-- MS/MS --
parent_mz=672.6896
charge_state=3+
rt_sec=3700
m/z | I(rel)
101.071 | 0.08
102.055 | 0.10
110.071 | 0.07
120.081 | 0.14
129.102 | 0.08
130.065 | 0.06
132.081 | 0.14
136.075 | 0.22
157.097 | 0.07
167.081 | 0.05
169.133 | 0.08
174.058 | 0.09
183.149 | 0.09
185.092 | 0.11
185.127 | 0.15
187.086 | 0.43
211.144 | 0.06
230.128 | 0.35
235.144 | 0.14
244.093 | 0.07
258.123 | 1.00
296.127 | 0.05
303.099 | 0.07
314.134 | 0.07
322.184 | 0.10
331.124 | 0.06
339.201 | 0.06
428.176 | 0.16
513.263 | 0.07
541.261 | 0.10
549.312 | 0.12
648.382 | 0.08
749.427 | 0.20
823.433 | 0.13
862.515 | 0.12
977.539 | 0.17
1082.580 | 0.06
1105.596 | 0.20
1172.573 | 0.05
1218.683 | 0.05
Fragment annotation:
258.123: b2
230.128: a2
749.427: y6
1105.596: y9
977.539: y8
428.176: int. PSEN
185.127: y1
823.433: y14++
549.312: y4
862.515: y7
185.092: int. PS
322.184: y2
102.055: immonium E
541.261: int. PSENI
183.149: int. IP-CO
101.071: immonium Q
648.382: y5
157.097: int. PS-CO
244.093: int. EN
110.071: immonium H
314.134: int. PSE
211.144: int. IP
331.124: int. SEN
167.081: int. PS-H2O
1218.683: y10
Plausible peptides:
  AWIPSENIQDITVNIHR[Label:13C(6)15N(4)] [99%]
PTMs: a heavy SILAC label on R17
Formula: C83[13C]6H140N22[15N]4O27
Bonds covered: 11 of 16
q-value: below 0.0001
Protein match: Zinc finger MYND domain-containing protein 11 (ZMYND11, Q15326)
Protein positions: 318-334
Species: Homo sapiens
Measured neutral mass: 2015.047 Da

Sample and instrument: Sample species: Homo sapiens. The study seeks nuclear proteins that bind specifically to nucleosomes carrying H2A lysine 119 monoubiquitination. Immobilised unmodified H2A or H2AK119ub1 mononucleosomes were incubated with SILAC light or heavy 293T nuclear extracts, and the pull-downs were combined and analysed in forward and label-swapped reverse experiments, each in duplicate. Proteins were proteolysed with trypsin. Instrument: Q Exactive (fragmentation by HCD).